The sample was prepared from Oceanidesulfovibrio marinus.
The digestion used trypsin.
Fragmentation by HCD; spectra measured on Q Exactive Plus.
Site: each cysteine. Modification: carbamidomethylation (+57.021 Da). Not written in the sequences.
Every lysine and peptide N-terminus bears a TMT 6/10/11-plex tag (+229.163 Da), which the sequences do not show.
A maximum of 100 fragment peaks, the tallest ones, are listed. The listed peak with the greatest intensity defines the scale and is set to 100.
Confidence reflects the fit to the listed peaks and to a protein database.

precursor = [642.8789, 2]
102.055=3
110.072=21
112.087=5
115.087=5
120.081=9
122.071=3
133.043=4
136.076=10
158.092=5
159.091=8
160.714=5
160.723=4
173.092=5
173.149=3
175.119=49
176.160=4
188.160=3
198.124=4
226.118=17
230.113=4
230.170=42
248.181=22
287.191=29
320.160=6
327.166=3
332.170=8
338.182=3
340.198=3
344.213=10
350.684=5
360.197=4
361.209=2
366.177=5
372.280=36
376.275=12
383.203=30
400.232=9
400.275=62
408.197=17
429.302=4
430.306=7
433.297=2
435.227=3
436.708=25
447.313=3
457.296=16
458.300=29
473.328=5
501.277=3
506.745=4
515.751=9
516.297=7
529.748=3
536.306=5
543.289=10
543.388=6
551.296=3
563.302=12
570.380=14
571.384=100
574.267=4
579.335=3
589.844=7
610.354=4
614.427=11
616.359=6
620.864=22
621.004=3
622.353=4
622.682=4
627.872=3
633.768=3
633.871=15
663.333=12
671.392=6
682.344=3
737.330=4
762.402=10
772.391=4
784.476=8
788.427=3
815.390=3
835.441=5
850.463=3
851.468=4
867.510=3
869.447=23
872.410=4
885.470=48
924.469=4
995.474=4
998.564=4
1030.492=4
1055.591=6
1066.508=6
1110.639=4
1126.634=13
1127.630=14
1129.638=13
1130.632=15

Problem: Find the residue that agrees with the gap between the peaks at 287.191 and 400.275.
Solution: The peaks are 113.084 apart, matching leucine or isoleucine (L/I) with residue mass 113.084.

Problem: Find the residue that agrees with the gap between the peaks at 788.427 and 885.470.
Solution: The interval measures 97.043 and matches proline (P), residue mass 97.053.

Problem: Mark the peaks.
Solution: 112.087 immonium R-NH3; 158.092 y1-NH3; 175.119 y1; 230.170 cleaved tag; 287.191 b1; 327.166 internal-TPQ; 372.280 a2; 383.203 y3-NH3; 400.232 y3; 400.275 b2; 501.277 y4; 633.871 precursor-H2O++; 671.392 b5; 784.476 b6; 788.427 y7; 867.510 b7-H2O; 885.470 y8; 998.564 y9; 1110.639 b9

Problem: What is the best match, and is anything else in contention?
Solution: GIPSSLTPQR
Probability correct: 99%
Likely also present: AFDHDGWPQTPAAER, charge 3, m/z 642.98; its peaks: 543.289 y5; 563.302 b3; 772.391 y7; 815.390 b5; 869.447 y8; 872.410 b6